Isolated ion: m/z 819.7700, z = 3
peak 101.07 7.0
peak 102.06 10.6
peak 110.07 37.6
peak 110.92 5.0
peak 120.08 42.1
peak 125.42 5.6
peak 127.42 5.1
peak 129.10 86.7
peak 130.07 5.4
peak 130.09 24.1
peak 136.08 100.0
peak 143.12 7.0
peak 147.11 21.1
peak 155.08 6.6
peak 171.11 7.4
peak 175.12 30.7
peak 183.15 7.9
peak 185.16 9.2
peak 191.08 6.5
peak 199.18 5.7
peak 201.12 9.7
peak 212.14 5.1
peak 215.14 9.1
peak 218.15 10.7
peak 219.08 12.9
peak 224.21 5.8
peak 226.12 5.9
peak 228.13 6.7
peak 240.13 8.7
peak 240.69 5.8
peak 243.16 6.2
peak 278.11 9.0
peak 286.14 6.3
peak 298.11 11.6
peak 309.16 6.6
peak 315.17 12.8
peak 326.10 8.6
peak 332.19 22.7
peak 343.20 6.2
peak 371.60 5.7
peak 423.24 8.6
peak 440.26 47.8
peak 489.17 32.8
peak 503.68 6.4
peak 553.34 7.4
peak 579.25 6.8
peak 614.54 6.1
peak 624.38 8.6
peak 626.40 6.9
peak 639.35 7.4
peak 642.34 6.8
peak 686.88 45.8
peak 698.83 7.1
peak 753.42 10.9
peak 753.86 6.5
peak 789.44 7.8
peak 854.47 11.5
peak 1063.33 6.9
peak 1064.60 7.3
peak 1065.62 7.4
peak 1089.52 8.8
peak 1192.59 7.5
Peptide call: EVKQLQEETPPGGPLTEALPPAR (strong)
Chemical formula: C108H177N29O36
Share of listed intensity explained: 25%
Bonds covered: 9 of 22
Protein: NADH dehydrogenase [ubiquinone] 1 beta subcomplex subunit 9 (NDUFB9, Q9Y6M9)
Protein positions: 136-158
Neutral mass: 2456.288 Da
Marked peaks:
peak 101.07 7.0 "immonium Q"
peak 102.06 10.6 "a1"
peak 110.07 37.6 "unassigned"
peak 110.92 5.0 "unassigned"
peak 120.08 42.1 "unassigned"
peak 125.42 5.6 "unassigned"
peak 127.42 5.1 "unassigned"
peak 129.10 86.7 "unassigned"
peak 130.07 5.4 "unassigned"
peak 130.09 24.1 "unassigned"
peak 136.08 100.0 "unassigned"
peak 143.12 7.0 "unassigned"
peak 147.11 21.1 "unassigned"
peak 155.08 6.6 "unassigned"
peak 171.11 7.4 "unassigned"
peak 175.12 30.7 "y1"
peak 183.15 7.9 "unassigned"
peak 185.16 9.2 "unassigned"
peak 191.08 6.5 "unassigned"
peak 199.18 5.7 "unassigned"
peak 201.12 9.7 "a2"
peak 212.14 5.1 "unassigned"
peak 215.14 9.1 "unassigned"
peak 218.15 10.7 "unassigned"
peak 219.08 12.9 "unassigned"
peak 224.21 5.8 "unassigned"
peak 226.12 5.9 "unassigned"
peak 228.13 6.7 "unassigned"
peak 240.13 8.7 "unassigned"
peak 240.69 5.8 "unassigned"
peak 243.16 6.2 "unassigned"
peak 278.11 9.0 "unassigned"
peak 286.14 6.3 "unassigned"
peak 298.11 11.6 "unassigned"
peak 309.16 6.6 "PPGG internal"
peak 315.17 12.8 "unassigned"
peak 326.10 8.6 "unassigned"
peak 332.19 22.7 "unassigned"
peak 343.20 6.2 "y3"
peak 371.60 5.7 "unassigned"
peak 423.24 8.6 "y4-NH3"
peak 440.26 47.8 "y4"
peak 489.17 32.8 "unassigned"
peak 503.68 6.4 "unassigned"
peak 553.34 7.4 "y5"
peak 579.25 6.8 "unassigned"
peak 614.54 6.1 "unassigned"
peak 624.38 8.6 "y6"
peak 626.40 6.9 "unassigned"
peak 639.35 7.4 "unassigned"
peak 642.34 6.8 "unassigned"
peak 686.88 45.8 "y14²⁺"
peak 698.83 7.1 "unassigned"
peak 753.42 10.9 "y7"
peak 753.86 6.5 "unassigned"
peak 789.44 7.8 "unassigned"
peak 854.47 11.5 "y8"
peak 1063.33 6.9 "unassigned"
peak 1064.60 7.3 "y10"
peak 1065.62 7.4 "unassigned"
peak 1089.52 8.8 "unassigned"
peak 1192.59 7.5 "unassigned"

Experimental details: Organism(s): Homo sapiens. The sample: material: primary fibroblasts; treatment: untreated control; extract: nuclear protein fraction; method: LC-MS/MS Q Exactive, data-dependent, label-free. Enzymatic digestion was performed using trypsin. Ion dissociation was performed by HCD.